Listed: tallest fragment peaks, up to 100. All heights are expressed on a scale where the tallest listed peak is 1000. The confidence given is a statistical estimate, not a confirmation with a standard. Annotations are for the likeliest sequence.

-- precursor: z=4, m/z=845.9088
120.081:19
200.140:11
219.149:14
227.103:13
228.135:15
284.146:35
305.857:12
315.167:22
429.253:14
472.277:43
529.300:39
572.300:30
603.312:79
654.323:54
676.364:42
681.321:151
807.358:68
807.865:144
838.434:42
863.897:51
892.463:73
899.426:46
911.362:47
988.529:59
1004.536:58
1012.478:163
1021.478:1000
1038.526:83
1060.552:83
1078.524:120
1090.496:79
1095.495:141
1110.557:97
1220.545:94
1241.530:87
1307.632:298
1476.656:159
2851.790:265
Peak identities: 120.081 [imm. F], 200.140 [internal AK], 219.149 [a2], 227.103 [internal PE], 429.253 [internal IPFA], 603.312 [y5], 681.321 [y12 2+], 807.358 [y14 2+], 863.897 [y15 2+], 899.426 [y16 2+], 1012.478 [y18-H2O 2+], 1021.478 [y18 2+], 1095.495 [b10-H2O], 1476.656 [y13]
Putative peptide: VFGPETYMTSIIPFALHDEEDADAKLEGER
Confidence: tentative, 60%
Other contenders: none of these, tentative, 40%
Observed mass: 3379.606 Da
Apparently also in the isolation window: NLSPVVSNELLEQAFSQFGPVEK (3+), giving 228.135 [b2], 315.167 [b3], 472.277 [y4], 529.300 [y5], 676.364 [y6], 1038.526 [y9]

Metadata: The study covers Homo sapiens and Toxoplasma gondii RH. Conditions of this sample: strain: RH AP2XII-1 mAID / AP2XI-2 mAID; material: infected human foreskin fibroblast cells; genotype: AP2XII-1 and AP2XI-2 conditional double knockdown (auxin-inducible degron); treatment: indole-3-acetic acid (AP2 depletion); time: 48 h; medium: DMEM with 10% fetal bovine serum. The protease used was trypsin. The peptides were measured on Q Exactive HF.